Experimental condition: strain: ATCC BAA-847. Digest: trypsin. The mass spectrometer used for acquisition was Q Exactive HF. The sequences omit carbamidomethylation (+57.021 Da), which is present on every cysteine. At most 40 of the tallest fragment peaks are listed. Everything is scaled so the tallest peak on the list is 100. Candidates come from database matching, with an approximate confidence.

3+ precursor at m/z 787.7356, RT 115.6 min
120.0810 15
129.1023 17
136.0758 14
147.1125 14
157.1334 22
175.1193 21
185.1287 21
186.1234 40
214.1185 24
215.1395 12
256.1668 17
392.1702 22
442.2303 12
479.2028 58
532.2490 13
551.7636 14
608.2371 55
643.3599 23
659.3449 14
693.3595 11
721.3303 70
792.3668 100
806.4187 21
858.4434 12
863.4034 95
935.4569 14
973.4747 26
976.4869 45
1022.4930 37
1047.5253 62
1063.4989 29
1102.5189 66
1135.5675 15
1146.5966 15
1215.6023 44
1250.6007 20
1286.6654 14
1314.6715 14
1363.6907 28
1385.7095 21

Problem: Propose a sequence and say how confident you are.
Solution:
  MRELITGGN(deam)ELVALAAIESGCR: 0.98

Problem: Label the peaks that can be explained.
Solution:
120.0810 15 unknown
129.1023 17 unknown
136.0758 14 unknown
147.1125 14 unknown
157.1334 22 int. AL-CO
175.1193 21 y(1)
185.1287 21 int. AL
186.1234 40 unknown
214.1185 24 unknown
215.1395 12 int. IT
256.1668 17 int. ALA
392.1702 22 y(3)
442.2303 12 unknown
479.2028 58 y(4)
532.2490 13 unknown
551.7636 14 b(10)^2
608.2371 55 unknown
643.3599 23 b(5)
659.3449 14 unknown
693.3595 11 b(13)^2
721.3303 70 y(6)
792.3668 100 y(7)
806.4187 21 unknown
858.4434 12 b(8)
863.4034 95 y(8)
935.4569 14 unknown
973.4747 26 b(9)
976.4869 45 y(9)
1022.4930 37 unknown
1047.5253 62 y(10)
1063.4989 29 unknown
1102.5189 66 b(10)
1135.5675 15 unknown
1146.5966 15 y(11)
1215.6023 44 b(11)
1250.6007 20 unknown
1286.6654 14 unknown
1314.6715 14 b(12)
1363.6907 28 unknown
1385.7095 21 b(13)

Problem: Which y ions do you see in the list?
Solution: y1, y3, y4, y6, y7, y8, y9, y10 and y11.

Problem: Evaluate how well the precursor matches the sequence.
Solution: The calculated m/z comes out at 787.7349, for an error of +0.9 ppm.

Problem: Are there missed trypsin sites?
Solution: 1 left uncut: after R2.